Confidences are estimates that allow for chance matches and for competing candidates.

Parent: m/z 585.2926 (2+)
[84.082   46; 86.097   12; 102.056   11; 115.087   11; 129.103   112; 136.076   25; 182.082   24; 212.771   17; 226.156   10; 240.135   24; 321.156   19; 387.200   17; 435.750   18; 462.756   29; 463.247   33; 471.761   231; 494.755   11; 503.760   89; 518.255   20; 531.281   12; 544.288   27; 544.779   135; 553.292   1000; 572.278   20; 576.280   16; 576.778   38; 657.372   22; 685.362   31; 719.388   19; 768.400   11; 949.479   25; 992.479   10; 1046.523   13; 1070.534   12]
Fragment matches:
86.10: immonium L/I
102.06: immonium E
136.08: immonium Y
182.08: y1
321.16: y2-NH3
387.20: b3
494.76: b8^2
544.29: a5
553.29: precursor-CH4SO^2
572.28: b5
576.78: precursor-NH3^2
657.37: a6
685.36: b6
719.39: y6-CH4SO
768.40: b7-CH4SO
949.48: y8-CH4SO
Leading candidate: RTEGQLM[+15.9949]RY, probability 90%
PTMs: oxidation on M7
Precursor mass error: +4.1 ppm
Share of listed intensity explained: 61%
Backbone bonds with an ion: 4 of 8
Source protein: Angiomotin (AMOT, Q4VCS5)
Residues: 273-281
Organism: Homo sapiens
Order not fixed by the main ion series: R1-E3, G4-Q5, M7-R8

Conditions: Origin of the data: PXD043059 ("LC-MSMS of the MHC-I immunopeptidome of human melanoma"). The sample was obtained from Homo sapiens. Data were acquired on peptides that had not been treated with a protease. Note that the instrument was orbitrap.